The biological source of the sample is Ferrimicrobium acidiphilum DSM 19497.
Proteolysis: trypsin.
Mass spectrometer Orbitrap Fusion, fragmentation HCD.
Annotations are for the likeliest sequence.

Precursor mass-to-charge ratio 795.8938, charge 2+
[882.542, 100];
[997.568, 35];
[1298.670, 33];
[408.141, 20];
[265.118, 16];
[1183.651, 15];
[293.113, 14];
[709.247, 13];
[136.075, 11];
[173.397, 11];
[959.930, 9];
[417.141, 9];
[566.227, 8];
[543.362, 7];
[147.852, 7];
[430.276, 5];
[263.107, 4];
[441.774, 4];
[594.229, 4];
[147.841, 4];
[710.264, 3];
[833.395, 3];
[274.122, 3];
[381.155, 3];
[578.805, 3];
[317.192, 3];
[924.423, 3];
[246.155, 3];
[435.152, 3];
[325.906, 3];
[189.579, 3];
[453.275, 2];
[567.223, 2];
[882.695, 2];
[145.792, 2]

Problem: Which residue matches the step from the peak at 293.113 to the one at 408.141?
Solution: With a residue mass of 115.027, aspartate (D) matches the gap of 115.028.

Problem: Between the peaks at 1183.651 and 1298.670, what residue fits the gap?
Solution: The residue matching the gap of 115.019 is aspartate (D), residue mass 115.027.

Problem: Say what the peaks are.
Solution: [(136.075, "immonium Y"), (246.155, "y2"), (265.118, "a2"), (293.113, "b2"), (317.192, "y3"), (408.141, "b3"), (417.141, "DWD internal"), (430.276, "y4"), (441.774, "y8++"), (543.362, "y5"), (709.247, "b5"), (882.542, "y8"), (997.568, "y9"), (1183.651, "y10"), (1298.670, "y11")]

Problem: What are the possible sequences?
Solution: YEDWDPEILLAAR - 99%